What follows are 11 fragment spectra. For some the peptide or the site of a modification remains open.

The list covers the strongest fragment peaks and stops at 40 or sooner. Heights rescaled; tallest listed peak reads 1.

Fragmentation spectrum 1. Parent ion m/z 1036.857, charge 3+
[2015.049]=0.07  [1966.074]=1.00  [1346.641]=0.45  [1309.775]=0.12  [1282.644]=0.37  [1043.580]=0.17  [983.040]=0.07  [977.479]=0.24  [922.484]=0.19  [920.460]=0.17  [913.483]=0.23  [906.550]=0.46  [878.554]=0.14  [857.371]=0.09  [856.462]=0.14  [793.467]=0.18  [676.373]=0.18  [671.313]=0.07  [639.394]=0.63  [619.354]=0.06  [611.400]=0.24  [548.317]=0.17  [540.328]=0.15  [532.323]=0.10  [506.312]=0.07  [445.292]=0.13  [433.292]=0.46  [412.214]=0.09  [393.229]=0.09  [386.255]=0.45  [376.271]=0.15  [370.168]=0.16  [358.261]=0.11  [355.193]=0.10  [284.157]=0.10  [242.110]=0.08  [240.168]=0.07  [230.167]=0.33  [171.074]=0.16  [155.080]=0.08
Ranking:
1. [TMT6plex]-GVPGVPGIP[Oxidation]GLAGMQGEP[Oxidation]GAQGPM[Oxidation]GADGK[TMT6plex], unlikely
2. [TMT6plex]-GVPGVPGIP[Oxidation]GLAGMQGEP[Oxidation]GAQGP[Oxidation]MGADGK[TMT6plex], unlikely
3. [TMT6plex]-GVPGVPGIPGLAGM[Oxidation]QGEP[Oxidation]GAQGPM[Oxidation]GADGK[TMT6plex], unlikely
Annotation (top candidate):
155.080: PG internal
171.074: P[Oxidation]G internal
230.167: tag ion
242.110: P[Oxidation]GA internal
284.157: GIP[Oxidation] internal
355.193: P[Oxidation]GLA internal
358.261: a2
370.168: P[Oxidation]GAQ internal
376.271: y1
386.255: b2
412.214: P[Oxidation]GLAG internal
433.292: y2
540.328: b4
548.317: y3
611.400: a5
619.354: y4
639.394: b5
676.373: y5
793.467: b7
856.462: y7-CH4SO
878.554: a8
906.550: b8
913.483: y8-CH4SO
920.460: y7
977.479: y8
1282.644: y12-CH4SO
1346.641: y12

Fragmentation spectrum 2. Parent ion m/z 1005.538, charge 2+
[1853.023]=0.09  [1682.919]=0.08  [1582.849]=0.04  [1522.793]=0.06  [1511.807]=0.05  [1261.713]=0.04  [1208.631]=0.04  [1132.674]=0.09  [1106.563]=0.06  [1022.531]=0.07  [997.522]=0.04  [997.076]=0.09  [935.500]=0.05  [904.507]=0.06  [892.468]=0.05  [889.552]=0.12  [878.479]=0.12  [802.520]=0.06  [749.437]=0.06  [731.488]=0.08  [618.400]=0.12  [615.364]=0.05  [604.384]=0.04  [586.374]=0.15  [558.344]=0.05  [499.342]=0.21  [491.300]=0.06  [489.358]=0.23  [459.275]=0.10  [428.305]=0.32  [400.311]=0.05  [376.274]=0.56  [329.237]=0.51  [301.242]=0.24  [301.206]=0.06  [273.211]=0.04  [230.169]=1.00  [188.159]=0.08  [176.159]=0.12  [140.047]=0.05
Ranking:
1. [TMT6plex]-AGTVGYNVDNWLDK[TMT6plex], confident
Modified residues: a TMT 6/10/11-plex tag on the N-terminus and a TMT 6/10/11-plex tag on K14; Formula: C85[13C]8H142N20[15N]2O27; Monoisotopic mass: 2009.0624 Da; Taxon: Nematostella vectensis; Residues whose order the peaks leave open: G2-T3, Y6-N7, V8-D9, N10-W11
Annotation:
230.169: tag ion
273.211: a1
301.206: b1
376.274: y1
459.275: b3
491.300: y2
558.344: b4
586.374: y3-H2O
604.384: y3
615.364: b5
892.468: b7
904.507: y5
1106.563: b9

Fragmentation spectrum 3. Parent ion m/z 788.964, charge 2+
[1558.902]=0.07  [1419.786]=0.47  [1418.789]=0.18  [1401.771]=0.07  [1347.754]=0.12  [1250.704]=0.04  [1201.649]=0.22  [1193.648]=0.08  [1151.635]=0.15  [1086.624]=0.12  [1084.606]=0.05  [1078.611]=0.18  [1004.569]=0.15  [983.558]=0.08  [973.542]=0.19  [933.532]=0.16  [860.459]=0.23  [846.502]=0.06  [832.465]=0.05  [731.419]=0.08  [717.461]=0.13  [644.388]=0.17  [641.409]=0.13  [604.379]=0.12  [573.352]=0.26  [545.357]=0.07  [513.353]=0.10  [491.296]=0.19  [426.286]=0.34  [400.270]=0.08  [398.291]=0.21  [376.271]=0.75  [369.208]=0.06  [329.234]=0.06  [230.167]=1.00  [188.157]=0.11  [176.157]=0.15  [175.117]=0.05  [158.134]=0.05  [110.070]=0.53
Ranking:
1. [TMT6plex]-PVFASELIDK[TMT6plex], confident
Modified residues: a TMT 6/10/11-plex tag on the N-terminus and a TMT 6/10/11-plex tag on K10; Formula: C68[13C]8H123N13[15N]2O20; Monoisotopic mass: 1575.9278 Da; Taxon: Nematostella vectensis; Residues whose order the peaks leave open: none
Annotation:
230.167: tag ion
376.271: y1
398.291: a2
426.286: b2
491.296: y2
545.357: a3
573.352: b3
604.379: y3
644.388: b4
717.461: y4
731.419: b5
832.465: a6
846.502: y5
860.459: b6
933.532: y6
973.542: b7
1004.569: y7
1086.624: b8
1151.635: y8
1201.649: b9
1250.704: y9

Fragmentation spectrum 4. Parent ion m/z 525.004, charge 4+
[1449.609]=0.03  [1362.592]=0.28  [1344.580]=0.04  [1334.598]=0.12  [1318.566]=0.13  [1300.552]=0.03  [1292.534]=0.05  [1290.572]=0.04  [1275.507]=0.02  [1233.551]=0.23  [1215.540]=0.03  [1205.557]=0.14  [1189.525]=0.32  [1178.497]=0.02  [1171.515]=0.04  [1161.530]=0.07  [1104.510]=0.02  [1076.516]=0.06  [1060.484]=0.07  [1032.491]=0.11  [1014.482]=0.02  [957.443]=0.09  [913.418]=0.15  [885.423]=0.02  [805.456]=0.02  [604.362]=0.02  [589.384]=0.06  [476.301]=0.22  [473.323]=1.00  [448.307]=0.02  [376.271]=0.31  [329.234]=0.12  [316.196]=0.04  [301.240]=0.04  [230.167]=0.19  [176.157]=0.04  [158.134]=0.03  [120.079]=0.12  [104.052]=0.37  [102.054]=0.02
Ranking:
1. [TMT6plex]-VFITDNFEEMMPK[TMT6plex] + a calcium ion in place of two protons (+37.947 Da) (site open), probable
Taxon: Nematostella vectensis
Annotation:
102.054: imm E
104.052: imm M
120.079: imm F
230.167: tag ion
301.240: a1
329.234: b1
376.271: y1
448.307: a2
473.323: y2
476.301: b2
589.384: b3
604.362: y3
805.456: b5
1178.497: y7
1205.557: a8
1215.540: b8-H2O
1233.551: b8
1275.507: y8-NH3
1292.534: y8
1334.598: a9
1344.580: b9-H2O
1362.592: b9

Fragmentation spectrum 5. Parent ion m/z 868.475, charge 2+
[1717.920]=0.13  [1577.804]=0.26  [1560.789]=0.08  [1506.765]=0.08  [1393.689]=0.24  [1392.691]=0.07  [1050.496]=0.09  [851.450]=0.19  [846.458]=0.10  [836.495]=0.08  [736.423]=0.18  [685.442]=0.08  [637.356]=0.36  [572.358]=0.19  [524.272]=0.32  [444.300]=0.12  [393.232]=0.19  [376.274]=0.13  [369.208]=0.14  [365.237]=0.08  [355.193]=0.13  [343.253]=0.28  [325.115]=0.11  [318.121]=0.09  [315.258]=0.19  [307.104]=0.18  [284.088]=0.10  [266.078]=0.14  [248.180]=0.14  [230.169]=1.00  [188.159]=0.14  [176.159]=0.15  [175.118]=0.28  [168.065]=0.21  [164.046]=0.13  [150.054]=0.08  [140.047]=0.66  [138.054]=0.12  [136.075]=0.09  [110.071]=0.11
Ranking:
1. [TMT6plex]-LTQINTSISNVC[Carbamidomethyl]R as its M+1 isotope, likely
Annotation:
175.118: y1
230.169: tag ion
315.258: a1
318.121: y2-NH3
343.253: b1
444.300: b2
572.358: b3
685.442: b4
1050.496: y9
1392.691: y12
1393.689: y12 13C

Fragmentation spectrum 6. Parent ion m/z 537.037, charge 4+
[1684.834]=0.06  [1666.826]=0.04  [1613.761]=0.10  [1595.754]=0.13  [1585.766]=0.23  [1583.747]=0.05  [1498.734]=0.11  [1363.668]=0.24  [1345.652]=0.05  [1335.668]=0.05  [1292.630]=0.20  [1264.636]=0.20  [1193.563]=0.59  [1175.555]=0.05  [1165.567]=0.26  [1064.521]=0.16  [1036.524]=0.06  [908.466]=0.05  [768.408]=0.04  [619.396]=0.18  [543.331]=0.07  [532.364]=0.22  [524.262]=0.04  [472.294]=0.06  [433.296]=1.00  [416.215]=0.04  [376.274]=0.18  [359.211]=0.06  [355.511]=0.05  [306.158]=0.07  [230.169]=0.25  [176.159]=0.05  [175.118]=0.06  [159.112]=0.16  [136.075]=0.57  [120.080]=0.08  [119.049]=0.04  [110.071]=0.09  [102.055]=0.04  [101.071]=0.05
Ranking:
1. [TMT6plex]-ELAQQVQEVAYSVGK[TMT6plex] plus a calcium ion in place of two protons (+37.947 Da), site not determined, probable
Taxon: Nematostella vectensis
Annotation:
101.071: imm Q
102.055: imm E
136.075: imm Y
230.169: tag ion
359.211: b1
376.274: y1
433.296: y2
472.294: b2
532.364: y3
543.331: b3
619.396: y4
1165.567: a8
1175.555: b8-H2O
1193.563: b8
1264.636: a9
1292.630: b9
1335.668: a10
1345.652: b10-H2O
1363.668: b10
1585.766: y12-NH3
1595.754: b12-H2O
1613.761: b12

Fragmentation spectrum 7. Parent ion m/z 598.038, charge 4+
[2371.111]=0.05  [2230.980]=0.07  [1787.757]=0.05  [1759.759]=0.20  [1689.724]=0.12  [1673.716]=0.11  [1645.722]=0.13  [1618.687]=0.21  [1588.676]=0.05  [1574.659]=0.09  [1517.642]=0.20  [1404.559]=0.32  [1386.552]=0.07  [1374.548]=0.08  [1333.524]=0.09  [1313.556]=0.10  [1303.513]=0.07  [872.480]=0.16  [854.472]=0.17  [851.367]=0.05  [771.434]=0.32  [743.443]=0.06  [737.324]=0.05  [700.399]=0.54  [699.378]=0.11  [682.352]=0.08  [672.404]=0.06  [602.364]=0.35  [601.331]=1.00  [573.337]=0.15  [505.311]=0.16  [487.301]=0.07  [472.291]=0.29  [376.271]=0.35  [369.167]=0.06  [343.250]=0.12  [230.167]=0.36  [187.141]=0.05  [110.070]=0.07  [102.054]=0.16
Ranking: unknown

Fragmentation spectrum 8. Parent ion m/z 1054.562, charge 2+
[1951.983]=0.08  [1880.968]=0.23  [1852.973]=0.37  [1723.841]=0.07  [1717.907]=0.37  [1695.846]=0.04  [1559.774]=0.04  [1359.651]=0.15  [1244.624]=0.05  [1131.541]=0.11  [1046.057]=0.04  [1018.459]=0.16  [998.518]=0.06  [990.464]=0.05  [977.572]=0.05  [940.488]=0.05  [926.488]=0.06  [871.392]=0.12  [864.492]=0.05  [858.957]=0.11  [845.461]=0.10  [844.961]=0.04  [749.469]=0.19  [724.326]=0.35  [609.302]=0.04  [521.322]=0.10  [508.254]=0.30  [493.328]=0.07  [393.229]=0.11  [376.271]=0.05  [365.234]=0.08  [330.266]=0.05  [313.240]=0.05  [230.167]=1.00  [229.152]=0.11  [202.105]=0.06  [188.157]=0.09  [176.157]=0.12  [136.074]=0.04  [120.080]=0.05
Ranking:
1. [TMT6plex]-YDTDFFILDK[TMT6plex]YPL, confident
Modified residues: a TMT 6/10/11-plex tag on the N-terminus and a TMT 6/10/11-plex tag on K10; Formula: C97[13C]8H152N16[15N]2O27; Monoisotopic mass: 2107.1283 Da; Taxon: Nematostella vectensis; Residues whose order the peaks leave open: P12-L13
Annotation:
120.080: imm F
136.074: imm Y
229.152: y2
230.167: tag ion
365.234: a1
393.229: b1
493.328: K[TMT6plex]Y-CO internal
508.254: b2
521.322: K[TMT6plex]Y internal
609.302: b3
724.326: b4
749.469: y4
858.957: b10^2+
864.492: y5
871.392: b5
940.488: b11^2+
977.572: y6
990.464: a6
1018.459: b6
1131.541: b7
1244.624: b8
1359.651: b9

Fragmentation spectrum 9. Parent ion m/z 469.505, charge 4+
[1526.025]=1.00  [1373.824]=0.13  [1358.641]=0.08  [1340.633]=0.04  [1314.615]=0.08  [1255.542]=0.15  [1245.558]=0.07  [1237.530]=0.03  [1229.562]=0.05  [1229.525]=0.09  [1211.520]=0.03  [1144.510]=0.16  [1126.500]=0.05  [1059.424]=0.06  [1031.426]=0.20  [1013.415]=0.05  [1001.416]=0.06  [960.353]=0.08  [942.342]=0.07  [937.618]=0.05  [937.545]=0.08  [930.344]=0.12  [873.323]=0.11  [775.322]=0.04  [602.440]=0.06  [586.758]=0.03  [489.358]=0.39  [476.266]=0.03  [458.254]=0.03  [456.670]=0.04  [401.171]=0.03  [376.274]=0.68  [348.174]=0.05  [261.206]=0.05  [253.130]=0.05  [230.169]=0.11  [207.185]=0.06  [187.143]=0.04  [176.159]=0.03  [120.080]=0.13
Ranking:
1. [TMT6plex]-DNNFDSVITLIK[TMT6plex] with a calcium ion in place of two protons (+37.947 Da) (unlocalised), probable
Taxon: Nematostella vectensis
Annotation:
120.080: imm F
230.169: tag ion
376.274: y1
489.358: y2
602.440: y3
873.323: b5
942.342: b6-H2O
960.353: b6
1031.426: a7
1059.424: b7
1255.542: b9-H2O

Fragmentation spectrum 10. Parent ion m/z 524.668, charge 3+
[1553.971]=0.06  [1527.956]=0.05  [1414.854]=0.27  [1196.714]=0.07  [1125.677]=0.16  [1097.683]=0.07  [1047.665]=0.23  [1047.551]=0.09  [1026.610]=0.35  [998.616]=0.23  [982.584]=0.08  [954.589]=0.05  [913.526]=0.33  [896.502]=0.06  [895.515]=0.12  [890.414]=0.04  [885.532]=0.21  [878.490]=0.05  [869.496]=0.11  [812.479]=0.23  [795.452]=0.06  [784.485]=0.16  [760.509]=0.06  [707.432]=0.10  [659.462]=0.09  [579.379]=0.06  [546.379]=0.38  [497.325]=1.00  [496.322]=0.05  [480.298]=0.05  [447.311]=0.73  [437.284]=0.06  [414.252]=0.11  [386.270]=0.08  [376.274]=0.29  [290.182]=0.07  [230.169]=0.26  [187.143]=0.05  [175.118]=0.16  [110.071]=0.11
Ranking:
1. [TMT6plex]-RPISETLVAK[TMT6plex], confident
Modified residues: a TMT 6/10/11-plex tag on the N-terminus and a TMT 6/10/11-plex tag on K10; Formula: C65[13C]8H128N16[15N]2O19; Monoisotopic mass: 1570.9812 Da; Taxon: Nematostella vectensis; Residues whose order the peaks leave open: P2-E5
Annotation:
230.169: tag ion
376.274: y1
386.270: b1
447.311: y2
546.379: y3
579.379: b3-NH3
659.462: y4
760.509: y5
784.485: a5
795.452: b5-NH3
812.479: b5
885.532: a6
895.515: b6-H2O
896.502: b6-NH3
913.526: b6
998.616: a7
1026.610: b7
1097.683: a8
1125.677: b8
1196.714: b9

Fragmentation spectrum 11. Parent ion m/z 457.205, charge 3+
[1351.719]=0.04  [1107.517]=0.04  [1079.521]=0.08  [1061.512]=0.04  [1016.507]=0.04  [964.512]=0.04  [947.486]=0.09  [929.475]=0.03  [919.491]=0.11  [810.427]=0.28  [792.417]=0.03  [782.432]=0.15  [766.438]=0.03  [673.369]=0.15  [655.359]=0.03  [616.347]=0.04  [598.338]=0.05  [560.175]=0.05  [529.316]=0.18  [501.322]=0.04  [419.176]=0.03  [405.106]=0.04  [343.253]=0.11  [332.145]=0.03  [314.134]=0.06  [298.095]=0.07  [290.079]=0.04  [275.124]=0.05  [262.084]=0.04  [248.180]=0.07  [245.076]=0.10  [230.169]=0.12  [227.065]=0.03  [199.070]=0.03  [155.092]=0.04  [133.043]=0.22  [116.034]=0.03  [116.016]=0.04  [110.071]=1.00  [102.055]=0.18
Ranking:
1. [TMT6plex]-LDASGHHC[Carbamidomethyl]ED, confident
Modified residues: a TMT 6/10/11-plex tag on the N-terminus and carbamidomethylation on C8; Formula: C52[13C]4H85N16[15N]O21S; Monoisotopic mass: 1368.5931 Da; Residues whose order the peaks leave open: D2-A3, E9-D10
Annotation:
102.055: imm E
110.071: imm H
116.034: y1-H2O
133.043: imm C(cam)
230.169: tag ion
245.076: y2-H2O
262.084: C[Carbamidomethyl]E-CO internal
275.124: HH internal
290.079: C[Carbamidomethyl]E internal
298.095: HC[Carbamidomethyl] internal
332.145: GHH internal
343.253: b1
405.106: y3-H2O
419.176: SGHH internal
501.322: a3
529.316: b3
560.175: y4
598.338: b4-H2O
616.347: b4
655.359: b5-H2O
673.369: b5
782.432: a6
792.417: b6-H2O
810.427: b6
919.491: a7
929.475: b7-H2O
947.486: b7
1079.521: a8
1107.517: b8

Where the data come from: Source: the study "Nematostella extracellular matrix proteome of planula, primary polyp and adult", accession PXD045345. Derived from Nematostella vectensis. Proteolysis: trypsin. The measurements were made on Q Exactive.